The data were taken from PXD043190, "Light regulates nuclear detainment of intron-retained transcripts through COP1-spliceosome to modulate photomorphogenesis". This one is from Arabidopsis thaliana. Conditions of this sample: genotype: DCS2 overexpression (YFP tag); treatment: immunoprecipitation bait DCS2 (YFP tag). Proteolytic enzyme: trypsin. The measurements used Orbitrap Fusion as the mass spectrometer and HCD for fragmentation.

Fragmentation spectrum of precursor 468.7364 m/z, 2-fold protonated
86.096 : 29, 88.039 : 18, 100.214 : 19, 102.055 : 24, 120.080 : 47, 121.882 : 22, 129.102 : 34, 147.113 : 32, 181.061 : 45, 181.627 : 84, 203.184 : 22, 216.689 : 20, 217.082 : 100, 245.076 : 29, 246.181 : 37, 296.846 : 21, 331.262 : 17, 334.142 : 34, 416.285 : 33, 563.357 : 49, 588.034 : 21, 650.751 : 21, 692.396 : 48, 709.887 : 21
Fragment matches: 147.113 y1 | 246.181 y2 | 416.285 y4 | 563.357 y5 | 692.396 y6 | 245.076 b2 | 129.102 y1-H2O | 88.039 a1 | 217.082 a2 | 334.142 int. EFG | 86.096 imm(L/I) | 102.055 imm(E) | 120.080 imm(F)
Assignment: DEEFGIVK (good, 95%)
Formula: C42H65N9O15
Theoretical neutral mass: 935.4600 Da
Mass error: -1.9 ppm
Explained intensity: 62%
Bonds covered: 5 of 7
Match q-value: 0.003
Order not fixed by the main ion series: D1-E2, G5-I6